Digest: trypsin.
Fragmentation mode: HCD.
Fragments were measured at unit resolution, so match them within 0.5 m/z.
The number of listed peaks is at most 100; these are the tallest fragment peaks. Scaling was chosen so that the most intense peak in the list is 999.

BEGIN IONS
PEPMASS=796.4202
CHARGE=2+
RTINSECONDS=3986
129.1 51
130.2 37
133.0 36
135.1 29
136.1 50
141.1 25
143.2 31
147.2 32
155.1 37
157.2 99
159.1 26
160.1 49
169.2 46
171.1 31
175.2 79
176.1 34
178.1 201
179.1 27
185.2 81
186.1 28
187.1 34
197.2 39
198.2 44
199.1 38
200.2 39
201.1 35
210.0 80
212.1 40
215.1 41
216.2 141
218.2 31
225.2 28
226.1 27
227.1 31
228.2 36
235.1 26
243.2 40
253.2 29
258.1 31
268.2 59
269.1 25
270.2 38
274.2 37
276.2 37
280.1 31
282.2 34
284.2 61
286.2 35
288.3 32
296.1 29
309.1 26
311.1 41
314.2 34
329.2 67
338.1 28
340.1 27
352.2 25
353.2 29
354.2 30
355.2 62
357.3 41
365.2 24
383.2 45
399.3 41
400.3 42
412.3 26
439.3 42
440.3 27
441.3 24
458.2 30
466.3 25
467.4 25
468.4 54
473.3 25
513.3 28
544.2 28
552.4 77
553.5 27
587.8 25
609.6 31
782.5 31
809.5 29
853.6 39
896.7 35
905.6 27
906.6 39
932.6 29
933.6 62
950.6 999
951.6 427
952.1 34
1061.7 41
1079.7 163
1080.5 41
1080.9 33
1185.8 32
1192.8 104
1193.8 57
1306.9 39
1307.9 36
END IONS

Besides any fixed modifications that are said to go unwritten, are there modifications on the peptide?
None.

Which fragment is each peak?
175.2 y1 +R | 288.3 y2 +L | 552.4 y4 +YT | 782.5 y6 +TE | 853.6 y7 +A | 950.6 y8 +P | 1079.7 y9 +E | 1192.8 y10 +L | 185.2 b2 +AL | 286.2 b3 +T | 400.3 b4 +N | 513.3 b5 +L | 932.6 y8-H2O | 933.6 y8-NH3 | 1061.7 y9-H2O | 268.2 b3-H2O | 383.2 b4-NH3 | 1185.8 b11-H2O | 157.2 a2 or y1-H2O | 136.1 immonium Y | 553.5 y4 M+1 | 951.6 y8 M+1 | 1080.5 y9 M+1 | 1193.8 y10 M+1

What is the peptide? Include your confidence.
  ALTNLEPATEYTLR | 99%